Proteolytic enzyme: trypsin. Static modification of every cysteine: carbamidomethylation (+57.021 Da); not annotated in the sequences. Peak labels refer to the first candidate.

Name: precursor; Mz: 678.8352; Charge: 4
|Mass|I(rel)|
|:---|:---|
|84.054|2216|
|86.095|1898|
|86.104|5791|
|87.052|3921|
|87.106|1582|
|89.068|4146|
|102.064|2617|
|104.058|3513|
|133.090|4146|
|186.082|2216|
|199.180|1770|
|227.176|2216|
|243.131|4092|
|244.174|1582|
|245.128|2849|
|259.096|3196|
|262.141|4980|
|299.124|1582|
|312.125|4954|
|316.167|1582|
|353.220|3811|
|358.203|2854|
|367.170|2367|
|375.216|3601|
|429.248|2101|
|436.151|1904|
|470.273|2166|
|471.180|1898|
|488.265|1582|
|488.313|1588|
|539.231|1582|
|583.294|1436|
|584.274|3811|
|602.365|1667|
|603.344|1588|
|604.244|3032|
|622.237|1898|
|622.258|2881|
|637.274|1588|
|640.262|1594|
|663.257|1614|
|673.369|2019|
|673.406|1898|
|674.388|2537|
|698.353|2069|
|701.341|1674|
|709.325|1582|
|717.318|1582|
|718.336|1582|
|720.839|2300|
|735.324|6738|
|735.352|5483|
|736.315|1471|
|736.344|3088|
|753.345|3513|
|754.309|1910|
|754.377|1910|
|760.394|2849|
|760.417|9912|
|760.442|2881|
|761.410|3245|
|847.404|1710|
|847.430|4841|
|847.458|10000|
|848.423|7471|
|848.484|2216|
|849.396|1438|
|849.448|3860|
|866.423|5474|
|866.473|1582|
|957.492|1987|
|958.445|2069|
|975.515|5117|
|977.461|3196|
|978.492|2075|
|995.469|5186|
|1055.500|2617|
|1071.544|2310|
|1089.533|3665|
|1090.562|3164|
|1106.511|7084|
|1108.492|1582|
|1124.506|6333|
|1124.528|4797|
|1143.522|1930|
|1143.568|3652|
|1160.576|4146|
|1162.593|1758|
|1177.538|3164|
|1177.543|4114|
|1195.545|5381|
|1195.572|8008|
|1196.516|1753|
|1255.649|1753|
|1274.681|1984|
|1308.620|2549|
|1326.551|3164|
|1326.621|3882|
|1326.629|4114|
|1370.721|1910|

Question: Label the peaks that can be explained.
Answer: 86.095 imm(L/I) | 199.180 int. LI-CO | 227.176 int. LI | 259.096 int. EE | 262.141 y2 | 312.125 b6-NH3^2 | 358.203 y3-NH3 | 488.265 y9^2 | 488.313 y4 | 539.231 b5 | 602.365 y5 | 622.258 b6-H2O | 640.262 b6 | 735.352 b7-H2O | 736.315 b7-NH3 | 753.345 b7 | 760.417 y7 | 847.458 y8 | 848.423 b8-H2O | 849.396 b8-NH3 | 866.423 b8 | 957.492 y9-H2O | 975.515 y9 | 977.461 b9-H2O | 995.469 b9 | 1071.544 y10-H2O | 1089.533 y10 | 1106.511 b10-H2O | 1124.528 b10 | 1143.568 y11-NH3 | 1160.576 y11 | 1177.543 b11-H2O | 1195.572 b11 | 1255.649 y12-H2O | 1308.620 b12-H2O | 1326.621 b12

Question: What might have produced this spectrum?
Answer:
1. ESNAHTLIEEAMLLANQSSANLLDK (0.99)

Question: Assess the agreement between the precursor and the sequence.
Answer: Taking 678.8432 as the calculated m/z, the error equals -11.8 ppm.

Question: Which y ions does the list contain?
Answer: y2, y4, y5, y7, y8, y9, y10 and y11.

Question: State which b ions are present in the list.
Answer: b5, b6, b7, b8, b9, b10, b11 and b12.

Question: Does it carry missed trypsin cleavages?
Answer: Zero.